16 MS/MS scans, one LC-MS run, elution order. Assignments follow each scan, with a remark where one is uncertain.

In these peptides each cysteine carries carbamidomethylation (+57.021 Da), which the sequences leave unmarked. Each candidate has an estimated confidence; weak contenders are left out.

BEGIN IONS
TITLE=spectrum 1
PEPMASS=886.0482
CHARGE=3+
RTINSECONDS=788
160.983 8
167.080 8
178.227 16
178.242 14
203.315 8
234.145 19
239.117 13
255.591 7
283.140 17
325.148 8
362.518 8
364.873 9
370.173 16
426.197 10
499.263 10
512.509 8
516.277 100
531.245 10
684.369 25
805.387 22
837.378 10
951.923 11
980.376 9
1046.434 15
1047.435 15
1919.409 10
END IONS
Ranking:
* TDGKEEEEQPSTSATQSS(+79.97)PAPGQSK (confidence 35%)
* TDGKEEEEQPSTSATQS(+79.97)SPAPGQSK (confidence 10%)
* TDGKEEEEQPSTS(+79.97)ATQSSPAPGQSK (confidence 5%)
Observed mass: 2655.123 Da
Assigned peaks (first sequence):
234.15  y2
283.14  int(PGQ)
370.17  int(PGQS)
516.28  y5
531.25  b5
684.37  y7
1046.43  b9
1047.44  b9 13C

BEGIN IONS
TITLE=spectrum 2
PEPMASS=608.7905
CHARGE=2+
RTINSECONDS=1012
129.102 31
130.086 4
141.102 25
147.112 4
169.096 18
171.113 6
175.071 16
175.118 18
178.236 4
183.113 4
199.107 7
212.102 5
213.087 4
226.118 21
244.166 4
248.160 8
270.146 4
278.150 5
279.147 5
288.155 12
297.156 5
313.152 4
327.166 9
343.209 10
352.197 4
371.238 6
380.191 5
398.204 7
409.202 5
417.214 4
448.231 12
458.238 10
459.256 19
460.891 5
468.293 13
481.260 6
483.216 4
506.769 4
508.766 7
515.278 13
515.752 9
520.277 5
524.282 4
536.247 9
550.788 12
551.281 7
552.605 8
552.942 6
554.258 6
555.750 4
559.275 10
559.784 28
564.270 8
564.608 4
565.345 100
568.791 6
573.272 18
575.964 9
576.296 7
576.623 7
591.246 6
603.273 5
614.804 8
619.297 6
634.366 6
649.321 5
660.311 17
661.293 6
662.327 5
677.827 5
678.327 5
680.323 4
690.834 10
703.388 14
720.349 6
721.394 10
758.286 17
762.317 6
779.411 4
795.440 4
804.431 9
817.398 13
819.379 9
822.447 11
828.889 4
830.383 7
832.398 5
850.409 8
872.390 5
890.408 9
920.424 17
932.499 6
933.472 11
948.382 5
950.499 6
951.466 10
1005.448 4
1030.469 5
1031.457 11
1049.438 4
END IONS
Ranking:
* APQTSS(+79.97)PPPVR (confidence 95%)
Modified residues: phosphorylation on S6 | Source protein: Serine/arginine repetitive matrix protein 1 (Srrm1, Q52KI8) | Observed mass: 1215.566 Da | Order not shown by the fragments: S5-S6, P9-V10
Assigned peaks:
141.10  a2
169.10  b2
175.12  y1
279.15  b3-H2O
297.16  b3
327.17  int(PQT)
371.24  y3
380.19  b4-H2O
398.20  b4
468.29  y4
524.28  y10-H3PO4^2
554.26  b6-H3PO4
564.27  y10-H2O^2
565.35  y5
573.27  y10^2
634.37  y6-H3PO4
721.39  y7-H3PO4
819.38  y7
822.45  y8-H3PO4
920.42  y8
950.50  y9-H3PO4
1030.47  y9-H2O
1031.46  y9-NH3

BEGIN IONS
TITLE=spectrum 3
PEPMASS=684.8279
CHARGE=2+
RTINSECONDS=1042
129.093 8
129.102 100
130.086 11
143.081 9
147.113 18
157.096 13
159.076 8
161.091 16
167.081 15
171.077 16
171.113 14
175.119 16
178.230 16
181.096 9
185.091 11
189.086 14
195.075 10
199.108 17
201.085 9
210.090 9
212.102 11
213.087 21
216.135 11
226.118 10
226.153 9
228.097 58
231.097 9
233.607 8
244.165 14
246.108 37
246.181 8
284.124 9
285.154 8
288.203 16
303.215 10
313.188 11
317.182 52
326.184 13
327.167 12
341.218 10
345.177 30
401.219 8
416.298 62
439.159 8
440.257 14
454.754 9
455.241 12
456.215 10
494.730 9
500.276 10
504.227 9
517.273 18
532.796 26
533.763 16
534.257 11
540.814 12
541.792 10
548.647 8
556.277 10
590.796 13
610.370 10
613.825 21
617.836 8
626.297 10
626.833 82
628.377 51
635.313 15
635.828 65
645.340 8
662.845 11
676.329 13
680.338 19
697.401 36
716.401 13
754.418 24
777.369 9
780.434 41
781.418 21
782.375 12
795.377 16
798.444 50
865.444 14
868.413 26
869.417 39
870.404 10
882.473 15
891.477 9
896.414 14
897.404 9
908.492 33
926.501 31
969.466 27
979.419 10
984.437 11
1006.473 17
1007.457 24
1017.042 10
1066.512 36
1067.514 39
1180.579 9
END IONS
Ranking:
* STGVQTS(+79.97)PDLRK (confidence 99%)
Modified residues: phosphorylation on S7 | Source protein: Inhibitory synaptic factor 2A (Insyn2a, Q3USH1) | Observed mass: 1367.641 Da | Order not shown by the fragments: S1-T2, P8-D9
Assigned peaks:
129.10  y1-H2O
130.09  y1-NH3
147.11  y1
161.09  a2
171.08  b2-H2O
189.09  b2
228.10  b3-H2O
246.11  b3
285.15  int(GVQ)
303.22  y2
317.18  a4
327.17  b4-H2O
345.18  b4
416.30  y3
456.22  b5-NH3
504.23  y8-NH3^2
541.79  y10-H3PO4^2
556.28  b6-H2O
590.80  y10^2
610.37  y5-H2O
628.38  y5
697.40  y6-H3PO4
777.37  y6-H2O
795.38  y6
798.44  y7-H3PO4
896.41  y7
926.50  y8-H3PO4
1006.47  y8-H2O
1007.46  y8-NH3
1180.58  y10

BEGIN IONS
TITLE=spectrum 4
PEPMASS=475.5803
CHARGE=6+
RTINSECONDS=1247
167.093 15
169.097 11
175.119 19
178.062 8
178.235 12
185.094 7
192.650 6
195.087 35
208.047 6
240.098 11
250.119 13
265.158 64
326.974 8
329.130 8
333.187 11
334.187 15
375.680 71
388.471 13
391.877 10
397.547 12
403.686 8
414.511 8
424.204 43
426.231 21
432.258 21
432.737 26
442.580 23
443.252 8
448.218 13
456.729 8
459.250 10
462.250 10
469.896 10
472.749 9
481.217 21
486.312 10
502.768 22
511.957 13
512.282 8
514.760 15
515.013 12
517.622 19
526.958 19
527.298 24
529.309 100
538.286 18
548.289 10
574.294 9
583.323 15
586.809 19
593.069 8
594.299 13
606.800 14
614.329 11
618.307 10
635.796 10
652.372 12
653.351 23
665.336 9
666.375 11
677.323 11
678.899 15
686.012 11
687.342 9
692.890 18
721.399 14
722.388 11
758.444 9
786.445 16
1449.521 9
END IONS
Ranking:
* GHSAQIAKPIRPGQHPAAS(+79.97)PTHPGTVR (confidence 98%)
Modified residues: phosphorylation on S19 | Source protein: Kinesin-1 heavy chain (Kif5b, Q61768) | Observed mass: 2847.438 Da | Order not shown by the fragments: G1-H2, S3-Q5, P9-Q14, P16-S19, P20-T21, G24-V26
Assigned peaks:
167.09  a2
169.10  int(PA)
175.12  y1
195.09  b2
265.16  y5^2
424.20  y12^3
432.26  y4
432.74  y8^2
459.25  precursor-H3PO4^6
472.75  precursor-NH3^6
481.22  b5
502.77  y10-H3PO4^2
512.28  y5-NH3
526.96  b15^3
529.31  y5
538.29  y11-H3PO4^2
586.81  y12-H3PO4^2
594.30  b6
635.80  y12^2
665.34  b7
666.38  y6
686.01  y19^3
721.40  b14^2

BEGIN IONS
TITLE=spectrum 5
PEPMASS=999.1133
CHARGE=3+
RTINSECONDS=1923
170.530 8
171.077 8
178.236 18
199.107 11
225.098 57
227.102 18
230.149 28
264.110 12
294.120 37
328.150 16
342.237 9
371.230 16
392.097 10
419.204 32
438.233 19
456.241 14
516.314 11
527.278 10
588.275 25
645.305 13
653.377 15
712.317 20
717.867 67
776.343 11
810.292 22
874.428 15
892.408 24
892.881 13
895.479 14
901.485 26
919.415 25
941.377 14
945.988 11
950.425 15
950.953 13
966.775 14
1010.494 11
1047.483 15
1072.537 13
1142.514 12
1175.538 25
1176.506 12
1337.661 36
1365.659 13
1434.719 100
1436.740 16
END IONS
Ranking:
* SHS(+79.97)PTHT(+79.97)PTPETKPPTEDELHQQIK (confidence 55%)
* SHS(+79.97)PTHTPT(+79.97)PETKPPTEDELHQQIK (confidence 20%)
* SHS(+79.97)PT(+79.97)HTPTPETKPPTEDELHQQIK (confidence 10%)
Source protein: Regulator of G-protein signaling 7 (Rgs7, O54829) | Observed mass: 2994.318 Da
Assigned peaks (first sequence):
225.10  b2
294.12  b3-H3PO4
328.15  int(TPE)
371.23  y3-NH3
392.10  b3
516.31  y4
653.38  y5
717.87  y12^2
810.29  b7-H3PO4
1337.66  y11
1434.72  y12

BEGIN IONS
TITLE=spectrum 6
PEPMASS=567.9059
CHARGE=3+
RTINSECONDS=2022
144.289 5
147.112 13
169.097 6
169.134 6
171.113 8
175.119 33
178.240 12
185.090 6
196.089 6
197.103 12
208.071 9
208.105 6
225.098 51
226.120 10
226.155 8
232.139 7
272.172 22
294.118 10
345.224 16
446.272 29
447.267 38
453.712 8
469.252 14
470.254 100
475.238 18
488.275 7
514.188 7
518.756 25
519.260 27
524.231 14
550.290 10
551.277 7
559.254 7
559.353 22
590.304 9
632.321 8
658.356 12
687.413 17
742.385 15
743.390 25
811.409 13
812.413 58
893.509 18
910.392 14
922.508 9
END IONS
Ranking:
* GSHS(+79.97)QSSS(+79.97)PGALTLGR (confidence 25%)
* GSHSQSS(+79.97)S(+79.97)PGALTLGR (confidence 15%)
* GS(+79.97)HSQSSS(+79.97)PGALTLGR (confidence 15%)
* GSHSQS(+79.97)SS(+79.97)PGALTLGR (confidence 15%)
Observed mass: 1700.696 Da
Assigned peaks (first sequence):
175.12  y1
232.14  y2
345.22  y3
446.27  y4
559.35  y5
687.41  y7

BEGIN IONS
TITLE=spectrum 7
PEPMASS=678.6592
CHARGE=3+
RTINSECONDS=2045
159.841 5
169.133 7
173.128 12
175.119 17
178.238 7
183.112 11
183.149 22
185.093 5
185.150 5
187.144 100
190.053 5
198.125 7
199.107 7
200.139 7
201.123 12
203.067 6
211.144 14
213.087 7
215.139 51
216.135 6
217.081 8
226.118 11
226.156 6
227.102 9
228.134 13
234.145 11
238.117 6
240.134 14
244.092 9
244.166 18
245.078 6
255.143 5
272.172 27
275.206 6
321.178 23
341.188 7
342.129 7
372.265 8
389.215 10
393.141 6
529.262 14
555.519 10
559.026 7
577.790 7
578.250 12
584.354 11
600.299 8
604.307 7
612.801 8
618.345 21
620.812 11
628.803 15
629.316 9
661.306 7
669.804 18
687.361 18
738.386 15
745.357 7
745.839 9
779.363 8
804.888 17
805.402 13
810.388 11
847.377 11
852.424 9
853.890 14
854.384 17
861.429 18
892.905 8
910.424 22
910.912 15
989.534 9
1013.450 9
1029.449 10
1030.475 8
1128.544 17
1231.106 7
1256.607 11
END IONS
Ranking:
* TLLSETSSQSSKS(+79.97)PSLSSK (confidence 75%)
* TLLSETSSQSS(+79.97)KSPSLSSK (confidence 5%)
Observed mass: 2032.956 Da
Assigned peaks (first sequence):
187.14  a2
215.14  b2
216.14  y2-H2O
234.15  y2
321.18  y3
618.35  y6
687.36  y7-H3PO4
745.84  y14^2
804.89  y16-H3PO4^2
861.43  y17-H3PO4^2
910.42  y17^2
989.53  y10-H3PO4

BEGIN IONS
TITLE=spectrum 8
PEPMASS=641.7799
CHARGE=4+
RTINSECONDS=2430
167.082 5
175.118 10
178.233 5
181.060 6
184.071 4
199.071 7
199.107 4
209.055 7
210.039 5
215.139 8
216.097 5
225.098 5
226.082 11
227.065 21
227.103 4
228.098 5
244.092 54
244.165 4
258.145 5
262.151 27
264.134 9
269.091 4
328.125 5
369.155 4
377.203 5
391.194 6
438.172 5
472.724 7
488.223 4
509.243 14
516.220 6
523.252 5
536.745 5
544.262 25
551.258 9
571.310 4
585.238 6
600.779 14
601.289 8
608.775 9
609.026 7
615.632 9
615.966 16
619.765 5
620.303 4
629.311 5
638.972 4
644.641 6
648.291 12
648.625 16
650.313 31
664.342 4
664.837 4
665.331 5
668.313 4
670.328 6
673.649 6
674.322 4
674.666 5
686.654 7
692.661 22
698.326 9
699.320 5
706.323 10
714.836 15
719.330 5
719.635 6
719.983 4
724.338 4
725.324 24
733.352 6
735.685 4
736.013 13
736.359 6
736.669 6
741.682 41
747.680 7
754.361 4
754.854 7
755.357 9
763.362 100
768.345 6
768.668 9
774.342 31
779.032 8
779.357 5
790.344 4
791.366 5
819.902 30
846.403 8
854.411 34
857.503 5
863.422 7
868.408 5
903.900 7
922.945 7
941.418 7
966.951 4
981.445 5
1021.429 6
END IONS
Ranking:
* DQFGSSHS(+79.97)LPEVQQHMREESR (confidence 70%)
* DQFGS(+79.97)SHSLPEVQQHMREESR (confidence 15%)
* DQFGSS(+79.97)HSLPEVQQHMREESR (confidence 15%)
Source protein: Protein piccolo (Pclo, Q9QYX7) | Observed mass: 2563.090 Da
Assigned peaks (first sequence):
175.12  y1
199.11  int(PE-CO)
216.10  a2
225.10  int(SH)
226.08  b2-H2O
227.07  b2-NH3
227.10  int(PE)
244.09  b2
262.15  y2
391.19  y3
472.72  y7^2
509.24  y12^3
536.75  y8^2
600.78  y9^2
648.29  y15^3
648.63  y15^3 13C
650.31  y10^2
714.84  y11^2
725.32  y18^3
754.36  y12-H2O^2
754.85  y12-NH3^2
755.36  y12-NH3^2 13C
763.36  y12^2
774.34  y19^3
790.34  y6-NH3
819.90  y13^2
854.41  y14-H3PO4^2
922.95  y15-H3PO4^2
941.42  b9-H3PO4

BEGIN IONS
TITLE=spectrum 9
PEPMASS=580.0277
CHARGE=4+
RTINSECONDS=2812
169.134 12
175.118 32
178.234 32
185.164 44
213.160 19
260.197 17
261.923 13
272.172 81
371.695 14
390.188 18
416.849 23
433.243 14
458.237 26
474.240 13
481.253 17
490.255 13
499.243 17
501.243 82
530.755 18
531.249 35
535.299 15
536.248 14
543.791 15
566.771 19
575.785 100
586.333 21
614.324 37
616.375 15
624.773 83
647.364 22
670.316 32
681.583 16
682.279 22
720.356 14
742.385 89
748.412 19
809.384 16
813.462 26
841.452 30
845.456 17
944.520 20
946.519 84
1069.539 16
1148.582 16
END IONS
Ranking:
* RSEGALQVLDPGSRT(+79.97)PDGEPR (confidence 60%)
* RSEGALQVLDPGS(+79.97)RTPDGEPR (confidence 35%)
Source protein: KN motif and ankyrin repeat domain-containing protein 3 (Kank3, Q9Z1P7) | Observed mass: 2316.082 Da
Assigned peaks (first sequence):
175.12  y1
185.16  int(VL-CO)
213.16  int(VL)
272.17  y2
371.70  b7^2
416.85  y11^3
458.24  y4
501.24  b5
575.79  y11-H3PO4^2
586.33  a6
614.32  b6
624.77  y11^2
670.32  y6
682.28  y12^2
742.39  b7
813.46  a8
841.45  b8

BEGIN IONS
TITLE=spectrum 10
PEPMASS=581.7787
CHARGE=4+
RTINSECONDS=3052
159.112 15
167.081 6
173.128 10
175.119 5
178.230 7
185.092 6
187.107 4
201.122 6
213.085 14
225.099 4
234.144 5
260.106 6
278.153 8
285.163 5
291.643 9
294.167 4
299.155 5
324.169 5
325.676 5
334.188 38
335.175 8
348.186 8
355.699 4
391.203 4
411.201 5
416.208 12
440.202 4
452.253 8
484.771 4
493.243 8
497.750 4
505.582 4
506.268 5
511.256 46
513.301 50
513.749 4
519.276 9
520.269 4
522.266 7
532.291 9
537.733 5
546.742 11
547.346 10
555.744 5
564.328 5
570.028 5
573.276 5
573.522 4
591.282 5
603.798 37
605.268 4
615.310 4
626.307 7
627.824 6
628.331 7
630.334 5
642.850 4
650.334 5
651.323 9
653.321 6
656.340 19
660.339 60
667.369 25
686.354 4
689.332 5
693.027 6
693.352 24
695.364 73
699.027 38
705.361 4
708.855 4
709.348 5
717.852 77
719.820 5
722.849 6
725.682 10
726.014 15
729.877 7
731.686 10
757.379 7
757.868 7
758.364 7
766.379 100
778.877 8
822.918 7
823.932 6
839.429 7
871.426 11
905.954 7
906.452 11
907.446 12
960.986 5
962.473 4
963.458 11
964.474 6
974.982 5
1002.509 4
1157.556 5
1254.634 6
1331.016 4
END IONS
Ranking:
* MQRPS(+79.97)LPDLSRPNTASGTGMK (confidence 99%)
Modified residues: phosphorylation on S5 | Source protein: WAS/WASL-interacting protein family member 2 (Wipf2, Q6PEV3) | Observed mass: 2323.086 Da | Order not shown by the fragments: P4-S5, S10-R11, P12-S16, G17-T18, M20-K21
Assigned peaks:
173.13  int(LS-CO)
185.09  int(PD-CO)
201.12  int(LS)
213.09  int(PD)
260.11  b2
278.15  y2
291.64  b5-H3PO4^2
335.18  y3
348.19  b6-H3PO4^2
416.21  b3
493.24  y5
511.26  y15^3
603.80  y12^2
660.34  y13^2
695.36  b6-H3PO4
708.86  y14-H2O^2
717.85  y14^2
731.69  y20^3
757.38  y15-H2O^2
757.87  y15-NH3^2
758.36  y15-NH3^2 13C
766.38  y15^2
822.92  y16^2
823.93  b15-H3PO4^2
905.95  y18-H3PO4^2
906.45  y18-H3PO4^2 13C
907.45  b8-H3PO4
963.46  y10
974.98  b19-H3PO4^2

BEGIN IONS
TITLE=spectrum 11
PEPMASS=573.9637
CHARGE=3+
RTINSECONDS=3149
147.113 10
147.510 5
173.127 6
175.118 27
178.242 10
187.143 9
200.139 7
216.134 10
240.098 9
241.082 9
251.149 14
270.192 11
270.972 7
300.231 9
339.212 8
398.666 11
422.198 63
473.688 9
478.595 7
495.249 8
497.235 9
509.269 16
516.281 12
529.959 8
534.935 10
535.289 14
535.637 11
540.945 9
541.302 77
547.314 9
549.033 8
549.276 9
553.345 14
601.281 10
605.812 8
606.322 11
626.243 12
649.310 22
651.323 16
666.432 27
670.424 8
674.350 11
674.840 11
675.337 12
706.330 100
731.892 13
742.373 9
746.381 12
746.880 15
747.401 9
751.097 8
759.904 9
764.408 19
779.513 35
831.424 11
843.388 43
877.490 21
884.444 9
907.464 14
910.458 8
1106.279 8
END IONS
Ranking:
* RLS(+79.97)TLILHGGGTVCR (confidence 85%)
* RLST(+79.97)LILHGGGTVCR (confidence 10%)
Modified residues: phosphorylation on S3 | Source protein: Telomeric repeat-binding factor 2-interacting protein 1 (Terf2ip, Q91VL8) | Observed mass: 1718.869 Da | Order not shown by the fragments: R1-L2, S3-L5, G10-C14
Assigned peaks (first sequence):
175.12  y1
251.15  int(LH)
270.19  b2
339.21  b3-H3PO4
422.20  y8^2
541.30  precursor-H3PO4^3
553.35  b5-H3PO4
649.31  y6
651.32  b5
666.43  b6-H3PO4
706.33  y7
764.41  b6
779.51  b7-H3PO4
843.39  y8
877.49  b7

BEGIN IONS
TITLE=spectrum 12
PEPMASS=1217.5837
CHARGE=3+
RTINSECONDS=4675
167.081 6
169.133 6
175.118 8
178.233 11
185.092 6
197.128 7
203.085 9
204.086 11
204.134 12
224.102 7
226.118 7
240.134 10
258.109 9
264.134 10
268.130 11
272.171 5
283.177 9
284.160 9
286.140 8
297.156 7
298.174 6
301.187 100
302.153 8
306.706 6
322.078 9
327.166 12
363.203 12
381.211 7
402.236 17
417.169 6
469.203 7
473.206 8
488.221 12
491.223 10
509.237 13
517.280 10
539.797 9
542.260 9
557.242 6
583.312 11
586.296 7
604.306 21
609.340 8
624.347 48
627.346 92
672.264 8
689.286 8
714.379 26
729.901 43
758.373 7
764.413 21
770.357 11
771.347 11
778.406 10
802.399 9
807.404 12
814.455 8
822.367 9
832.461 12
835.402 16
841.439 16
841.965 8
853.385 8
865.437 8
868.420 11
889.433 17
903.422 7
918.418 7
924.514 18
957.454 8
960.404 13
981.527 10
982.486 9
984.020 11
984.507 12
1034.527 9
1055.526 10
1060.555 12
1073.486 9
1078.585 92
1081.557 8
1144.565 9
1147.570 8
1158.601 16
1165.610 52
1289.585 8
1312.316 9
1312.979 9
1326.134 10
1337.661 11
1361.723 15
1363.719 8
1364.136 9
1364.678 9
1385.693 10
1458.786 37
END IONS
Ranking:
* AMVADNSVGDIESPVTPSTPGS(+79.97)PPVSPGPLSPGATPGK (confidence 75%)
* AMVADNSVGDIESPVTPST(+79.97)PGSPPVSPGPLSPGATPGK (confidence 10%)
Source protein: RELT-like protein 1 (Rell1, Q8K2J7) | Observed mass: 3649.729 Da
Assigned peaks (first sequence):
167.08  int(SP-H2O)
169.13  int(PV-CO)
185.09  int(SP)
197.13  int(PV)
203.09  b2
204.13  y2
226.12  int(PGA)
283.18  y3-H2O
284.16  y3-NH3
286.14  int(VAD)
298.17  int(PVT)
301.19  y3
302.15  b3
322.08  int(PGS(+79.97))
327.17  int(PGAT)
381.21  int(PPVS)
402.24  y4
488.22  b5
539.80  y12^2
583.31  y13^2
609.34  y7-H2O
624.35  y14-NH3^2
627.35  y7
672.26  b7-NH3
689.29  b7
714.38  y8
729.90  y16^2
764.41  y17-H3PO4^2
770.36  b8-H2O
771.35  b8-NH3
841.44  y19-H3PO4^2
924.51  y10
960.40  b10
981.53  y11
984.02  y22-H3PO4^2
1034.53  y23-H3PO4^2
1073.49  b11
1078.59  y12
1165.61  y13
1289.59  b13
1337.66  y28-NH3^2
1361.72  y15
1458.79  y16

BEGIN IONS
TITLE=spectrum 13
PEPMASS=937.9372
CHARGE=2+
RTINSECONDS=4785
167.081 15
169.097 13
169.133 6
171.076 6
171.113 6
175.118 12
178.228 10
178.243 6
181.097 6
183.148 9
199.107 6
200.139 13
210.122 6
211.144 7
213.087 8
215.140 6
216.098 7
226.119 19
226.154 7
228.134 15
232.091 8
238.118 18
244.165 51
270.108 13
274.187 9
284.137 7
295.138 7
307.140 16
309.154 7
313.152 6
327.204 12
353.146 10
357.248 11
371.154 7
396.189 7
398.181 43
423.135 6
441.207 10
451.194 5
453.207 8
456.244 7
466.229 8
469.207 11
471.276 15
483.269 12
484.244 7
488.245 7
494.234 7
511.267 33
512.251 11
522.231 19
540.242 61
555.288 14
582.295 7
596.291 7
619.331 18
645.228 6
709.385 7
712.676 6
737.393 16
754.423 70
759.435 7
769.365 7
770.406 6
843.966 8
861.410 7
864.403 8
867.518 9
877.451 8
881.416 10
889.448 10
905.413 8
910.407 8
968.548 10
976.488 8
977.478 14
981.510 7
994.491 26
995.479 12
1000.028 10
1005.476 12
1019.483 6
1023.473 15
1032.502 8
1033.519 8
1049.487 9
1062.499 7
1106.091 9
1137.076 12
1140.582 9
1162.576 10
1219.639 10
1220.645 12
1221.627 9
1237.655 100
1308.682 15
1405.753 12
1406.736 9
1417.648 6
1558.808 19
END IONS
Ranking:
* SGSAS(+79.97)PAPGDTLPWNLPK (confidence 95%)
Modified residues: phosphorylation on S5 | Observed mass: 1873.860 Da | Order not shown by the fragments: S1-S3, A4-S5, G9-D10, P13-N15, P17-K18
Assigned peaks:
216.10  int(GSA)
226.12  int(APG)
226.15  y2-H2O
232.09  b3
244.17  y2
270.11  int(PGD)
357.25  y3
371.15  int(PGDT)
398.18  int(PWN)
469.21  b6-H3PO4
511.27  int(LPWN)
540.24  b7-H3PO4
619.33  y11^2
737.39  y6-NH3
754.42  y6
867.52  y7
968.55  y8
1023.47  b12-H3PO4
1140.58  y10
1219.64  y11-H2O
1220.65  y11-NH3
1237.66  y11
1308.68  y12
1405.75  y13

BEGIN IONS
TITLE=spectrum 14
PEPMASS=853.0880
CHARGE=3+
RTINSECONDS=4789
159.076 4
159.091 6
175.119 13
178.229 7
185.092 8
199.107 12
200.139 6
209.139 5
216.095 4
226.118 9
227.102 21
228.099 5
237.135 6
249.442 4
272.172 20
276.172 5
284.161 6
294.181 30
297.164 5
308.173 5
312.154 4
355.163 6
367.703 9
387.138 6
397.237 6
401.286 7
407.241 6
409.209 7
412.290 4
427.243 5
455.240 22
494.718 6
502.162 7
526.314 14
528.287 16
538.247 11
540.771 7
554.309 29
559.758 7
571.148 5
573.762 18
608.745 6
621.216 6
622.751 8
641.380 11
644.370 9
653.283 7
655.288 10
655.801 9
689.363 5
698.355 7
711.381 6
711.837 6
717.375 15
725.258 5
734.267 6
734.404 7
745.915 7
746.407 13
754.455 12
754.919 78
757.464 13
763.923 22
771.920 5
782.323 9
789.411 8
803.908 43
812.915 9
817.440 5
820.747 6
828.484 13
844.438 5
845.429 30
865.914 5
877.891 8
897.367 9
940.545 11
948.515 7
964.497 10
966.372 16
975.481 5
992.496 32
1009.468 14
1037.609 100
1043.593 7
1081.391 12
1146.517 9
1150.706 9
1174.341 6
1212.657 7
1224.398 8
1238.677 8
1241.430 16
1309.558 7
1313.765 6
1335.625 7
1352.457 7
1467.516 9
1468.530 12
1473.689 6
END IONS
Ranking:
* SAS(+79.97)TEATHEIHYIPSVLLGPQAR (confidence 40%)
* SASTEAT(+79.97)HEIHYIPSVLLGPQAR (confidence 20%)
* S(+79.97)ASTEATHEIHYIPSVLLGPQAR (confidence 20%)
* SAST(+79.97)EATHEIHYIPSVLLGPQAR (confidence 15%)
Source protein: Astrotactin-2 (Astn2, Q80Z10) | Observed mass: 2556.242 Da
Assigned peaks (first sequence):
159.08  b2
175.12  y1
228.10  b3-H3PO4
284.16  int(PSV)
528.29  y5
573.76  b11-H3PO4^2
622.75  b11^2
641.38  y6
655.29  b12-H3PO4^2
711.84  b13-H3PO4^2
754.46  y7
940.55  y9
1009.47  b10-H3PO4
1037.61  y10
1146.52  b11-H3PO4
1150.71  y11
1313.77  y12

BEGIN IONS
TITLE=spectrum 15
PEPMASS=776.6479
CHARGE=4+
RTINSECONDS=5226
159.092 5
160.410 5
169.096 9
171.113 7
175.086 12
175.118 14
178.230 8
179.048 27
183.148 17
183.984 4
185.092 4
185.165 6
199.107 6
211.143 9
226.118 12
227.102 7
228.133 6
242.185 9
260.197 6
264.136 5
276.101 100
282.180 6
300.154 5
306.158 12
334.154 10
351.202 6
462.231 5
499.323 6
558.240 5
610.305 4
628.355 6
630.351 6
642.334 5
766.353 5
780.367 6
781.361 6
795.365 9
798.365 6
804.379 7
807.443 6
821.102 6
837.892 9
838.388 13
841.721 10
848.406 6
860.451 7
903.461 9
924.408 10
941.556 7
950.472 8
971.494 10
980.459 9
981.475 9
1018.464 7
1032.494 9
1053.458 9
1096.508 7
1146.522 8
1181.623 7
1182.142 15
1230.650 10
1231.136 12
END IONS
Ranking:
* LKAEVSSSIYFHKPRES(+79.97)PPLLPLGTPC (confidence 15%)
* LKAEVSSSIY(+79.97)FHKPRESPPLLPLGTPC (confidence 15%)
* LKAEVSS(+79.97)SIYFHKPRESPPLLPLGTPC (confidence 10%)
* LKAEVS(+79.97)SSIYFHKPRESPPLLPLGTPC (confidence 5%)
Observed mass: 3102.562 Da
Assigned peaks (first sequence):
179.05  y1
242.19  b2
276.10  y2
300.15  int(AEV)
1230.65  b21^2

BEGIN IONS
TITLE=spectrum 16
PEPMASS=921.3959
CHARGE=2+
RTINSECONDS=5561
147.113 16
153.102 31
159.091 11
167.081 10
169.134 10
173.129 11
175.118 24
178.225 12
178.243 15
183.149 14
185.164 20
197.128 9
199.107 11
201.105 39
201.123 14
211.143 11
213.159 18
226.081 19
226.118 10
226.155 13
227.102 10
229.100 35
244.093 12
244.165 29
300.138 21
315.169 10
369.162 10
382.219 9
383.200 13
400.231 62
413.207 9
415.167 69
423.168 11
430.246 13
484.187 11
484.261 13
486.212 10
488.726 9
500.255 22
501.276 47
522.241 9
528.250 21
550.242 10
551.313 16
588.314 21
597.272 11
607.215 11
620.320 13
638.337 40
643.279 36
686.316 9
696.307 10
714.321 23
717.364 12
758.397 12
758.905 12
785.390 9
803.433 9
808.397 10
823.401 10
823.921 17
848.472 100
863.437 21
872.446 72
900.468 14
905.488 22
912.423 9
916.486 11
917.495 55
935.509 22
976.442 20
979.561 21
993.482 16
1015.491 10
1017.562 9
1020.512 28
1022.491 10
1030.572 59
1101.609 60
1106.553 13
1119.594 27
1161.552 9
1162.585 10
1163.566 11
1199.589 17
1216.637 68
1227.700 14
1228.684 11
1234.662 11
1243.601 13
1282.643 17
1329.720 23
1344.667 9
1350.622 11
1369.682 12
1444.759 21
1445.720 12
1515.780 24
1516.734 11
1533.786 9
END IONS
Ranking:
* S(+79.97)SSMSYVDGFIGTWPK (confidence 70%)
* SSS(+79.97)MSYVDGFIGTWPK (confidence 15%)
* SS(+79.97)SMSYVDGFIGTWPK (confidence 10%)
Source protein: Calmodulin-regulated spectrin-associated protein 2 (Camsap2, Q8C1B1) | Observed mass: 1840.777 Da
Assigned peaks (first sequence):
147.11  y1
159.09  immonium W
226.16  y2-H2O
244.09  b3-H3PO4
244.17  y2
430.25  y3
588.31  y5
848.47  y7
905.49  y8
1020.51  y9
1119.59  y10
1282.64  y11
1369.68  y12

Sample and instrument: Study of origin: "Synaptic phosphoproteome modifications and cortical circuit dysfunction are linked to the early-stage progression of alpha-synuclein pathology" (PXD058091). Organism(s): Mus musculus. Recorded for this sample: strain: C57; material: sensorimotor cortex homogenate; treatment: alpha-synuclein preformed fibrils; time: 3 months post-injection; extract: phosphopeptide enrichment (PolyMAC). The proteins were cleaved with trypsin. Acquisition: HCD on Orbitrap Fusion Lumos.